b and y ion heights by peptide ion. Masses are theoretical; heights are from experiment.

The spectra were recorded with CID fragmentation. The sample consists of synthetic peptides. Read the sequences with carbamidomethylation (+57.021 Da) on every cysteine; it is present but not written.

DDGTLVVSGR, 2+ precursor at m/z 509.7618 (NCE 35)
175.119	3	y(1)
232.140	12	y(2)
315.700	1	y(6)++
319.172	1	y(3)
366.224	1	y(7)++
389.130	28	b(4)
394.735	2	y(8)++
418.241	100	y(4)
502.214	1	b(5)
517.309	90	y(5)
601.283	51	b(6)
630.393	59	y(6)
700.351	24	b(7)
731.441	6	y(7)
787.383	11	b(8)
788.462	18	y(8)
844.405	1	b(9)
903.489	1	y(9)

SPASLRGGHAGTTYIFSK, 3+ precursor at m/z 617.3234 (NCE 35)
185.092	4	b(2)
191.110	1	y(3)++
234.145	7	y(2)
247.652	1	y(4)++
256.129	5	b(3)
306.677	1	b(6)++
329.184	1	y(5)++
343.161	3	b(4)
379.708	1	y(6)++
381.213	13	y(3)
430.232	2	y(7)++
432.228	45	b(9)++
456.245	1	b(5)
458.742	13	y(8)++
467.746	58	b(10)++
494.261	6	y(9)++
494.297	6	y(4)
496.257	23	b(11)++
546.781	14	b(12)++
562.790	8	y(10)++
591.301	1	y(11)++
597.305	12	b(13)++
612.346	1	b(6)
657.361	15	y(5)
678.836	20	b(14)++
697.862	10	y(13)++
726.389	19	b(8)
735.378	34	b(15)++
754.404	22	y(14)++
758.408	14	y(6)
797.920	62	y(15)++
808.913	34	b(16)++
833.439	100	y(16)++
852.429	16	b(17)++
859.456	16	y(7)
863.448	12	b(9)
916.477	54	y(8)
934.485	1	b(10)
987.515	36	y(9)
991.507	1	b(11)
1092.554	1	b(12)
1124.573	1	y(10)
1181.595	1	y(11)
1238.616	1	y(12)
1469.750	1	b(15)

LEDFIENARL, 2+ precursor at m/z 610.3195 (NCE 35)
301.666	1	y(5)++
358.161	32	b(3)
358.208	32	y(6)++
359.240	18	y(3)
431.743	1	y(7)++
473.283	54	y(4)
489.256	22	y(8)++
505.229	33	b(4)
544.772	61	b(9)++
553.777	3	y(9)++
602.326	49	y(5)
618.313	38	b(5)
715.410	72	y(6)
747.356	15	b(6)
861.399	4	b(7)
862.478	34	y(7)
932.436	6	b(8)
977.505	100	y(8)
1088.537	3	b(9)
1106.548	5	y(9)

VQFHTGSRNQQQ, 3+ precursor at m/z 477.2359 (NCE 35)
147.076	6	y(1)
228.134	11	b(2)
256.634	1	b(4)++
275.135	1	y(2)
307.158	1	b(5)++
335.669	1	b(6)++
337.172	1	y(5)++
379.185	2	b(7)++
380.688	1	y(6)++
403.194	1	y(3)
409.199	1	y(7)++
457.236	6	b(8)++
459.723	31	y(8)++
512.262	3	b(4)
514.257	3	b(9)++
517.237	1	y(4)
528.253	3	y(9)++
578.286	20	b(10)++
601.787	56	y(10)++
613.309	1	b(5)
642.316	100	b(11)++
665.816	12	y(11)++
670.331	1	b(6)
673.338	1	y(5)
757.363	1	b(7)
760.370	1	y(6)
817.391	1	y(7)
913.464	1	b(8)
918.439	1	y(8)
1027.507	1	b(9)
1155.565	1	b(10)

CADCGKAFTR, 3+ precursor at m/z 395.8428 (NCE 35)
138.587	1	y(2)++
175.119	26	y(1)
212.121	4	y(3)++
232.075	10	b(2)
247.640	4	y(4)++
276.167	15	y(2)
311.687	5	y(5)++
340.198	18	y(6)++
346.628	33	b(6)++
347.102	33	b(3)
382.147	7	b(7)++
420.213	49	y(7)++
423.235	17	y(3)
455.681	7	b(8)++
477.727	100	y(8)++
494.272	29	y(4)
506.205	2	b(9)++
507.133	33	b(4)
513.245	55	y(9)++
564.154	5	b(5)
622.367	1	y(5)
679.389	1	y(6)
692.249	2	b(6)
763.286	1	b(7)
910.355	1	b(8)

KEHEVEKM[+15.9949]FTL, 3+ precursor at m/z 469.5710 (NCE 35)
132.102	1	y(1)
198.106	2	b(3)++
233.150	29	y(2)
258.145	6	b(2)
262.627	22	b(4)++
312.161	100	b(5)++
328.178	1	y(5)++
380.218	5	y(3)
392.699	37	y(6)++
395.204	54	b(3)
440.730	6	b(7)++
514.247	11	b(8)++
524.246	67	b(4)
527.253	3	y(4)
575.284	7	y(9)++
587.782	75	b(9)++
623.315	24	b(5)
655.348	35	y(5)
752.357	31	b(6)
784.391	66	y(6)
880.452	4	b(7)
883.459	11	y(7)
1012.502	1	y(8)
1027.488	1	b(8)
1149.561	1	y(9)

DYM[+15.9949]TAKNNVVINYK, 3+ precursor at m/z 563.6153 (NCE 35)
269.155	1	y(4)++
279.098	3	b(2)
310.176	1	y(2)
318.689	3	y(5)++
363.660	1	b(6)++
368.224	1	y(6)++
420.681	1	b(7)++
424.219	3	y(3)
425.245	1	y(7)++
426.133	3	b(3)
477.703	10	b(8)++
482.267	1	y(8)++
527.181	52	b(4)
527.237	52	b(9)++
537.303	30	y(4)
546.314	6	y(9)++
576.771	7	b(10)++
581.833	3	y(10)++
598.218	4	b(5)
632.356	8	y(11)++
633.313	5	b(11)++
636.372	100	y(5)
690.335	1	b(12)++
705.874	18	y(12)++
726.313	1	b(6)
735.440	4	y(6)
771.867	3	b(13)++
840.356	1	b(7)
849.483	1	y(7)
954.399	6	b(8)
963.526	1	y(8)
1053.467	3	b(9)
1152.535	1	b(10)
1410.741	1	y(12)

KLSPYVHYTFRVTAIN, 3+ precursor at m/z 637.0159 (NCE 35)
242.186	1	b(2)
246.145	2	y(2)
295.171	1	b(5)++
317.182	1	y(3)
329.218	1	b(3)
337.203	1	y(6)++
344.705	1	b(6)++
413.235	10	b(7)++
418.230	1	y(4)
426.271	1	b(4)
461.261	1	y(8)++
494.766	8	b(8)++
517.298	1	y(5)
542.793	1	y(9)++
545.290	5	b(9)++
589.334	1	b(5)
611.322	5	y(10)++
618.824	4	b(10)++
660.857	1	y(11)++
673.399	1	y(6)
688.403	8	b(6)
696.875	2	b(11)++
742.388	1	y(12)++
746.409	4	b(12)++
790.915	10	y(13)++
796.933	7	b(13)++
820.468	4	y(7)
825.462	16	b(7)
832.451	35	b(14)++
834.431	32	y(14)++
888.993	100	b(15)++
890.973	39	y(15)++
921.515	11	y(8)
988.525	1	b(8)
1084.579	7	y(9)
1089.573	1	b(9)
1221.637	1	y(10)
1320.706	1	y(11)
1483.769	1	y(12)
1580.822	1	y(13)

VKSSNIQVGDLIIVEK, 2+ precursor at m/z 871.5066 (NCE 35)
276.155	10	y(2)
315.203	5	b(3)
375.224	30	y(3)
402.235	9	b(4)
457.259	3	b(9)++
488.308	30	y(4)
493.300	1	y(9)++
516.278	10	b(5)
557.329	7	y(10)++
571.314	4	b(11)++
601.392	34	y(5)
627.856	14	b(12)++
629.362	49	b(6)
684.398	13	b(13)++
714.409	58	y(13)++
714.476	58	y(6)
733.932	14	b(14)++
757.420	44	b(7)
757.925	27	y(14)++
798.454	19	b(15)++
821.972	70	y(15)++
829.503	31	y(7)
856.489	63	b(8)
886.524	100	y(8)
913.510	9	b(9)
985.593	82	y(9)
1028.537	41	b(10)
1113.651	99	y(10)
1141.621	21	b(11)
1226.735	42	y(11)
1254.705	36	b(12)
1340.778	22	y(12)
1367.789	48	b(13)
1427.810	33	y(13)
1466.858	34	b(14)
1514.842	72	y(14)
1595.900	28	b(15)

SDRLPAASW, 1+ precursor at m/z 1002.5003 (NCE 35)
292.129	1	y(2)
359.167	10	b(3)
363.166	1	y(3)
434.203	1	y(4)
472.251	6	b(4)
531.256	11	y(5)
569.304	1	b(5)
640.341	2	b(6)
644.340	3	y(6)
711.378	5	b(7)
798.410	9	b(8)
800.441	100	y(7)
915.468	1	y(8)

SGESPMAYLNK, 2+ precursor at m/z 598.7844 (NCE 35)
261.156	12	y(2)
274.103	14	b(3)
361.135	23	b(4)
370.194	1	y(6)++
374.240	30	y(3)
418.720	7	y(7)++
458.188	3	b(5)
462.236	11	y(8)++
526.758	9	y(9)++
537.303	22	y(4)
555.268	4	y(10)++
589.229	88	b(6)
608.340	12	y(5)
660.266	14	b(7)
739.381	6	y(6)
823.329	26	b(8)
836.433	100	y(7)
923.466	51	y(8)
936.413	13	b(9)
1050.456	9	b(10)
1052.508	2	y(9)

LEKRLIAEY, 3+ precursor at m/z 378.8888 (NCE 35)
182.081	16	y(1)
186.118	1	b(3)++
243.134	1	b(2)
264.169	1	b(4)++
311.124	1	y(2)
320.711	1	b(5)++
371.229	1	b(3)
377.253	1	b(6)++
382.161	1	y(3)
412.771	8	b(7)++
446.766	1	y(7)++
477.293	100	b(8)++
495.245	1	y(4)
511.287	1	y(8)++
527.330	1	b(4)
608.329	1	y(5)
640.414	1	b(5)
753.498	1	b(6)
764.430	1	y(6)
824.535	1	b(7)

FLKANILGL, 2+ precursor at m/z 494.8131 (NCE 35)
189.123	43	y(2)
261.160	24	b(2)
302.207	18	y(3)
344.213	3	b(6)++
389.255	7	b(3)
400.755	21	b(7)++
415.292	19	y(4)
421.279	4	y(8)++
429.266	23	b(8)++
460.292	3	b(4)
529.334	3	y(5)
574.335	7	b(5)
600.372	8	y(6)
687.419	47	b(6)
728.466	78	y(7)
800.503	100	b(7)
841.551	3	y(8)
857.524	25	b(8)